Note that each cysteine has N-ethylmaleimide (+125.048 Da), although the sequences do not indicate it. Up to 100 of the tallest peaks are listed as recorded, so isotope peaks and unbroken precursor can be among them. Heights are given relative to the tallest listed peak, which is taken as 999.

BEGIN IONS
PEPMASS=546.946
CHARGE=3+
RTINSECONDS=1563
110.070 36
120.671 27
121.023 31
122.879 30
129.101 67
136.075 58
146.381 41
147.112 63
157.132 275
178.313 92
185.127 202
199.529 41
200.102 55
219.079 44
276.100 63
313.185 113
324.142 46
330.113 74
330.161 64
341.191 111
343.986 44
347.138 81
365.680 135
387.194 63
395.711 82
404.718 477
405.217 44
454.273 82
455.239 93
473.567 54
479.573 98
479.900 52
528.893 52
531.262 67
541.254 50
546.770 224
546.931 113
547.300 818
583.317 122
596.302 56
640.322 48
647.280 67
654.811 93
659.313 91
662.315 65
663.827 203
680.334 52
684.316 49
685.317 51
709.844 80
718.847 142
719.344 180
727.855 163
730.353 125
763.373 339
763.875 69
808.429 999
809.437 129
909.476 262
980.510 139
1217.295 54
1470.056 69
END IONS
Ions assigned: y1 +K 147.112, y3 +GH 341.191, y4 +L 454.273, y5 +E 583.317, y7 +PQ 808.429, y7(2+) 404.718, y8 +T 909.476, y8(2+) 455.239, y9 +A 980.510, y12(2+) +AM[Oxidation]Q 663.827, y13(2+) +Q 727.855, y14(2+) +A 763.373, b2 +IA 185.127, b3 +Q 313.185, b5 +AM[Oxidation] 531.262, b6 +Q 659.313, b7 +A 730.353, y1-H2O 129.101, y7-H2O(2+) 395.711, y12-H2O(2+) 654.811, y13-H2O(2+) 718.847, y13-NH3(2+) 719.344, a2 157.132, internal AQ 200.102, internal AM[Oxidation] 219.079, internal M[Oxidation]Q 276.100, internal QAM[Oxidation] 347.138, immonium H 110.070, y7(2+) isotope 405.217, y14(2+) isotope 763.875, y7 isotope 809.437
Best match: IAQAM[Oxidation]QATPQELGHK - 0.99
Modifications: oxidation on M5; Monoisotopic mass: 1637.8195 Da; Intensity explained: 64%; Backbone bonds with an ion: 11 of 14; Neutral mass: 1637.816 Da; Order not fixed by the main ion series: A4-M5, P9-Q10, G13-H14

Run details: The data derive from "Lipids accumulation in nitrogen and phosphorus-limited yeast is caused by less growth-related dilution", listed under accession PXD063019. Species listed for the study: Yarrowia lipolytica and Rhodotorula toruloides. Sample conditions: strain: IFO0880; material: cells; method: label-free data-dependent acquisition, Orbitrap Fusion Lumos. Proteins were proteolysed with trypsin. Ions fragmented via HCD.